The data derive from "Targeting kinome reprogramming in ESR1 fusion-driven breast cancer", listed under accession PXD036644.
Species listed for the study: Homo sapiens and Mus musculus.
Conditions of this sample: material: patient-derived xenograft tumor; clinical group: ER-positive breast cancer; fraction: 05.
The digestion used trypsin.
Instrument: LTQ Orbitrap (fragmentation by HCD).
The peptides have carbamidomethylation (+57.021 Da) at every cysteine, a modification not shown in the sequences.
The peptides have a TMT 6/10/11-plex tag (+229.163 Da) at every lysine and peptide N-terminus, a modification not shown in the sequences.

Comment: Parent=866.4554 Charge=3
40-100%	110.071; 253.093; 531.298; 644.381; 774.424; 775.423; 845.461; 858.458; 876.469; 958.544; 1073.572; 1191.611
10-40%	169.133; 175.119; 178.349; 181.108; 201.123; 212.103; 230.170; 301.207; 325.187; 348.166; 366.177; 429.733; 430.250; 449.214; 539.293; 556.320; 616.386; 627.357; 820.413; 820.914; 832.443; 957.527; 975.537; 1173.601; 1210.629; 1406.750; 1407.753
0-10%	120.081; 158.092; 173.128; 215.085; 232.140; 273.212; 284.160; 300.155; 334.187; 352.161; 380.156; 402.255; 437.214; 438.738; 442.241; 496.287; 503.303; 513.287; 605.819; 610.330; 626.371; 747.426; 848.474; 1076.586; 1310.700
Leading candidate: AETLMTVTDPVHDIAFAPNLGR (99%)
Modifications: only the fixed ones | Formula: C112[13C]4H186N29[15N]O35S | Calculated mass: 2596.3522 Da | Explained intensity: 92% | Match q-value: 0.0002
Peak annotations: {"imm(H)": 110.07, "imm(F)": 120.08, "y(1)-NH3": 158.09, "int(TV-CO)": 173.13, "y(1)": 175.12, "int(TV)": 201.12, "int(PN)": 212.10, "tag ion": 230.17, "y(2)": 232.14, "int(HD)": 253.09, "a(1)": 273.21, "int(DIA)": 300.16, "b(1)": 301.21, "int(PNL)": 325.19, "int(PVH)": 334.19, "int(VHD)": 352.16, "int(HDI)": 366.18, "a(2)": 402.26, "b(2)": 430.25, "int(HDIA)": 437.21, "y(4)-NH3": 442.24, "int(DPVH)": 449.21, "a(3)": 503.30, "b(3)-H2O": 513.29, "b(3)": 531.30, "y(5)-NH3": 539.29, "y(5)": 556.32, "y(11)++": 605.82, "y(6)-NH3": 610.33, "a(4)": 616.39, "b(4)-H2O": 626.37, "y(6)": 627.36, "b(4)": 644.38, "a(5)": 747.43, "y(7)": 774.42, "b(5)": 775.42, "b(13)++": 820.41, "b(13)++ M+1": 820.91, "y(8)": 845.46, "a(6)": 848.47, "b(6)-H2O": 858.46, "b(6)": 876.47, "b(7)-H2O": 957.53, "y(9)": 958.54, "b(7)": 975.54, "y(10)": 1073.57, "b(8)": 1076.59, "b(9)-H2O": 1173.60, "b(9)": 1191.61, "y(11)": 1210.63, "y(13)": 1406.75, "y(13) M+1": 1407.75}